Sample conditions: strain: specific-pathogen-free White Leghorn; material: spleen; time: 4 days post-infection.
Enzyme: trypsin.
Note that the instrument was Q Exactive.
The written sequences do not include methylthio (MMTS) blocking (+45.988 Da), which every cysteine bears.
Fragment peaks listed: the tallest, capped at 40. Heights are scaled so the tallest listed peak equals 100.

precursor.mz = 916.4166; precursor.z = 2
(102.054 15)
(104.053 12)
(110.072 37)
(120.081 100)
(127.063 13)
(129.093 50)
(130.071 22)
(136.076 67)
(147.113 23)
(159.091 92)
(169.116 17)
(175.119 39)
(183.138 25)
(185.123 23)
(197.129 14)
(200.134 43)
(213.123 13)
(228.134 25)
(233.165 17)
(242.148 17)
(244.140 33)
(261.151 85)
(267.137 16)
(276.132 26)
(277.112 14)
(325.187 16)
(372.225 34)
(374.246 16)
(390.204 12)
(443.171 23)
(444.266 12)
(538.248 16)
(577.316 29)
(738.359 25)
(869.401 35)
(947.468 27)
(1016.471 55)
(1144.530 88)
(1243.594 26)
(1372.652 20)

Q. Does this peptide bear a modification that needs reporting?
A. No, none to report.

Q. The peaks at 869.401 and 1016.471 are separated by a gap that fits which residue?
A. Gap: 147.070 | Match: phenylalanine (F) | Residue mass: 147.068

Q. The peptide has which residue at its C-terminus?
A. R, arginine.

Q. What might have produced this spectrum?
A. WGTDEVQFMSILCTR (99%)

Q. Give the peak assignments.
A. 175.12 = y1+, 538.25 = y4+, 738.36 = y6+, 869.40 = y7+, 1016.47 = y8+, 1144.53 = y9+, 1243.59 = y10+, 1372.65 = y11+, 102.05 = imm E, 104.05 = imm M, 120.08 = imm F, 159.09 = imm W